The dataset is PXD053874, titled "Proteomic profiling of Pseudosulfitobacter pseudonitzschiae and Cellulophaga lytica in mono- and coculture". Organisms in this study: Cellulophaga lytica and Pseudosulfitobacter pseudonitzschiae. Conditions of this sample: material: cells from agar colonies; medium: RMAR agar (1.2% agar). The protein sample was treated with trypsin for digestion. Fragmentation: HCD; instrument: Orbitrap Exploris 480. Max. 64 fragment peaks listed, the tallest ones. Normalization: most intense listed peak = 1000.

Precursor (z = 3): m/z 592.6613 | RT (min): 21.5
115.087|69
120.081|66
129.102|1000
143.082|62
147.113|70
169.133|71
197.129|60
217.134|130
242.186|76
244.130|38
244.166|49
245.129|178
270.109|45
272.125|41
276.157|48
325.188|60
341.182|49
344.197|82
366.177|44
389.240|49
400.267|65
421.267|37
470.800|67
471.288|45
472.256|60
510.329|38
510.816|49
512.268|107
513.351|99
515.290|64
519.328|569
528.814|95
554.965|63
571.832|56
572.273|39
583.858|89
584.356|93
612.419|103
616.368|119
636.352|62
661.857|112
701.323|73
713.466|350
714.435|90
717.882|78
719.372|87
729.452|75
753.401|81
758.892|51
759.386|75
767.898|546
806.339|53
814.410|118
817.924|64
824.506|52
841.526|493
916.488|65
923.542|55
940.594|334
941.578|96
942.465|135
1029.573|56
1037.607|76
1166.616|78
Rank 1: IKPDGVENGHIGGILEK
Chance of being right: 0.99
Theoretical neutral mass: 1774.9577 Da
Precursor error: +2.4 ppm
Matched intensity: 34%
Bond coverage: 10 of 16
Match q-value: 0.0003
Source protein: Nucleoside diphosphate kinase (ndk, F0RH61)
Taxon: Cellulophaga lytica
Observed mass: 1774.962 Da
Cleavage: one end was not made by the enzyme
Order taken from the database: G5-V6, E7-H10, G12-I14
Fragment ions: 129.102 is y1-H2O, 147.113 is y1, 242.186 is b2, 276.157 is y2, 389.240 is y3, 512.268 is y15 3+, 554.965 is y16 3+, 616.368 is y6, 661.857 is y13 2+, 719.372 is y14 2+, 729.452 is y7, 758.892 is y15-H2O 2+, 759.386 is y15-NH3 2+, 767.898 is y15 2+, 1166.616 is y11